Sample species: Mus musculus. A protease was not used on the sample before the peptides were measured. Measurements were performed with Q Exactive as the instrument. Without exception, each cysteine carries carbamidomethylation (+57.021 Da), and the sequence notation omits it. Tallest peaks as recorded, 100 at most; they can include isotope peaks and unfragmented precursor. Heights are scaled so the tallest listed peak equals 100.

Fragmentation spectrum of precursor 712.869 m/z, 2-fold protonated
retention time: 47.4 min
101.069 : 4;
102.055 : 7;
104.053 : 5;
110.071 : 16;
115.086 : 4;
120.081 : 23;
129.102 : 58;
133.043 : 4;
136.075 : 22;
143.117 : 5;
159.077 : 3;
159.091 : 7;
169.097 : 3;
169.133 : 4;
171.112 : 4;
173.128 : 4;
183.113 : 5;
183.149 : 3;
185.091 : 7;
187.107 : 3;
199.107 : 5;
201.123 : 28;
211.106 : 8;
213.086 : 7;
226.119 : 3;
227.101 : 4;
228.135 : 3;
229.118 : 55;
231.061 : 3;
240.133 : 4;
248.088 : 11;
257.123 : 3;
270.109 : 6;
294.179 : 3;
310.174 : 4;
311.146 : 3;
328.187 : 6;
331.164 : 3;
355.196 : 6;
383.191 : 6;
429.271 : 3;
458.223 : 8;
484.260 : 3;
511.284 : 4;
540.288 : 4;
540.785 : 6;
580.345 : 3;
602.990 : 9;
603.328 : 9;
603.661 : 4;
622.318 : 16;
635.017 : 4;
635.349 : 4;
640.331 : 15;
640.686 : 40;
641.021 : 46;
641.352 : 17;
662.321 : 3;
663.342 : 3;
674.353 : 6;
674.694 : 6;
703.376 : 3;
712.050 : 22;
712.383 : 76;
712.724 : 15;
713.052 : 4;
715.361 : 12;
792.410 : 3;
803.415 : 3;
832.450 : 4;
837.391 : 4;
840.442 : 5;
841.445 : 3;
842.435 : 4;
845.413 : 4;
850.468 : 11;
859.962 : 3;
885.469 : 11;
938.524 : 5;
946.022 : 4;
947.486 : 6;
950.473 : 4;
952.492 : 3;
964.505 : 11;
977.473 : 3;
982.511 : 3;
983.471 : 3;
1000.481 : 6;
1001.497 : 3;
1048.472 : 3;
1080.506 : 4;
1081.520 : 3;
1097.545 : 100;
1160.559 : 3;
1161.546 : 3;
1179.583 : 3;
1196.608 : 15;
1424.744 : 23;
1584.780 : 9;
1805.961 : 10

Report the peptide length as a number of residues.
13 residues long.

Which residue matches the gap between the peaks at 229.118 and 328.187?
With a residue mass of 99.068, valine (V) matches the gap of 99.069.

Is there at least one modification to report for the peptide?
Modifications to report: none.

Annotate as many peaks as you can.
102.06  a1
201.12  a2
211.11  b2-H2O
229.12  b2
231.06  y2-NH3
248.09  y2
270.11  internal PDG
310.17  b3-H2O
328.19  b3
355.20  internal KEP
383.19  internal PDGI
458.22  y4
484.26  b9 2+
511.28  internal PDGIK
640.33  internal PDGIKE
715.36  y6
885.47  y8
950.47  b9-NH3
983.47  y9-NH3
1000.48  y9
1080.51  y10-NH3
1097.55  y10
1179.58  y11-NH3
1196.61  y11

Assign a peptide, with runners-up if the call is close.
1. EVVPDGIKEPLND (almost certain)

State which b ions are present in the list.
b2, b3 and b9.

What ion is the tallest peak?
The peak at m/z 1097.545 is y10: the last 10 residues (PDGIKEPLND), charge 1+.